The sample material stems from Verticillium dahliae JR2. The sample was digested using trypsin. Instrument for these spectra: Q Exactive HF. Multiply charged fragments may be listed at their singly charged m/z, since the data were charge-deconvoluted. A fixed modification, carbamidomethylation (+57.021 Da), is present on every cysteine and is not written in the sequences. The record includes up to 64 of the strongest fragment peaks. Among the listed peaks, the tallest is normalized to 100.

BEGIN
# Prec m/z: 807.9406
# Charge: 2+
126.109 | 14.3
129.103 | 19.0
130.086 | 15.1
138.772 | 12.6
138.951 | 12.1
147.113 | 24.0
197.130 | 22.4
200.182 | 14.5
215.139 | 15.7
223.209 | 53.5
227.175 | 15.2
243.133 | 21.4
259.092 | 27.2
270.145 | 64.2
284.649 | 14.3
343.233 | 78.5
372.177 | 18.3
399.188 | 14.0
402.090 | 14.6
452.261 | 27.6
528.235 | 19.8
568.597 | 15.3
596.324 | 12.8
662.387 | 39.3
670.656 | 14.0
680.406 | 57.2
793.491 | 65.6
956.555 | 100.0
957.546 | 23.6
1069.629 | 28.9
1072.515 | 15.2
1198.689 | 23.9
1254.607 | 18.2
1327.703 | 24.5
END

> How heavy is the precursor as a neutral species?
The calculation (m/z − 1.00728) × 2 returns 1613.867 Da.

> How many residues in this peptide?
14 residues.

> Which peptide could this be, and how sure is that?
SSIEEIYLHSLPVK
Match confidence: 0.99

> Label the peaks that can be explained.
147.113 -> y1 +K, 343.233 -> y3 +PV, 680.406 -> y6 +HSL, 793.491 -> y7 +L, 956.555 -> y8 +Y, 1069.629 -> y9 +I, 1198.689 -> y10 +E, 1327.703 -> y11 +E, 1072.515 -> b9, 129.103 -> y1-H2O, 130.086 -> y1-NH3, 662.387 -> y6-H2O, 270.145 -> b3-H2O, 399.188 -> b4-H2O, 528.235 -> b5-H2O, 197.130 -> int PV, 215.139 -> int IE-CO, 243.133 -> int IE, 259.092 -> int EE, 372.177 -> int IEE

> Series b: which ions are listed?
b9.

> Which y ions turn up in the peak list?
y1, y3, y6, y7, y8, y9, y10 and y11.

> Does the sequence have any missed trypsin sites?
No site was missed.

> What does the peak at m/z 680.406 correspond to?
The ion at m/z 680.406 is y6, corresponding to the last 6 residues (HSLPVK), charge 1+.